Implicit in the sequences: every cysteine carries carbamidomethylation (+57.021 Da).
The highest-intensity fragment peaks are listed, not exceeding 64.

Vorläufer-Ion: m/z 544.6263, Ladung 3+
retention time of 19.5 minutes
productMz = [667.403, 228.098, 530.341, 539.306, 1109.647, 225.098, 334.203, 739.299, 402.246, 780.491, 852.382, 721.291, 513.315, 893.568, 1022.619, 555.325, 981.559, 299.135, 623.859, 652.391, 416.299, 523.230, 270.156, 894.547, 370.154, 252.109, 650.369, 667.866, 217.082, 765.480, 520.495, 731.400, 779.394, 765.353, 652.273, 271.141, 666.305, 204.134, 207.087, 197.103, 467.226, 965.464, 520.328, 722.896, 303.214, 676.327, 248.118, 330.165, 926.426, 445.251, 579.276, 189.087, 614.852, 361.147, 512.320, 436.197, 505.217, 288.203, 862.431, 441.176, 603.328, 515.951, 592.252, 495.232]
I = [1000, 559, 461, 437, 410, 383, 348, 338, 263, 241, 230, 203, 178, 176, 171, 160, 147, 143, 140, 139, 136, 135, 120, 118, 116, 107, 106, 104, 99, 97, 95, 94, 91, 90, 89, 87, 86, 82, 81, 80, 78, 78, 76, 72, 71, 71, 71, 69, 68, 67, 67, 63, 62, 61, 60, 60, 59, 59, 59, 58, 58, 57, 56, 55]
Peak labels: 303.214 = y2; 416.299 = y3; 530.341 = y4; 667.403 = y5; 334.203 = y5^2; 780.491 = y6; 893.568 = y7; 1022.619 = y8; 1109.647 = y9; 555.325 = y9^2; 623.859 = y10^2; 731.400 = y13^2; 228.098 = b3; 299.135 = b4; 523.230 = b6; 739.299 = b8; 370.154 = b8^2; 852.382 = b9; 965.464 = b10; 513.315 = y4-NH3; 650.369 = y5-NH3; 614.852 = y10-H2O^2; 722.896 = y13-NH3^2; 505.217 = b6-H2O; 592.252 = b7-H2O; 721.291 = b8-H2O; 361.147 = b8-H2O^2; 271.141 = a4; 495.232 = a6; 189.087 = internal SE-CO; 197.103 = internal SH-CO; 207.087 = internal SH-H2O; 217.082 = internal SE; 225.098 = internal SH; 252.109 = internal HN; 330.165 = internal SEL; 441.176 = internal SHSE; 467.226 = internal HSEL
Sequence: [Delta:H(2)C(2)]-SGGASHSELIHNLRK
Conf.: 90%
Could also be: -
Theoretical neutral mass: 1630.8540 Da
Error: +1.9 ppm
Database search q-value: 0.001
Residues the ladder does not order: S1-G2, R14-K15

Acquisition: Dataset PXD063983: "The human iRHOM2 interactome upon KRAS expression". Taxon: Homo sapiens. The study asks which proteins bind the ADAM17 cofactor iRhom2 when oncogenic KRAS signalling is active. HA-tagged iRhom2, or empty vector as a bait control, was pulled down with anti-HA beads from HEK293T cells co-expressing GFP or KRAS G12V, in three independent experiments. Conditions of this sample: material: cells (anti-HA immunoprecipitate); genotype: HA-iRhom2 wild type; treatment: KRAS G12V expression; medium: DMEM high glucose with 10% FBS; extract: anti-HA pull-down, on-bead tryptic digest. Protease used: trypsin. Spectra from Q Exactive, fragmentation method HCD.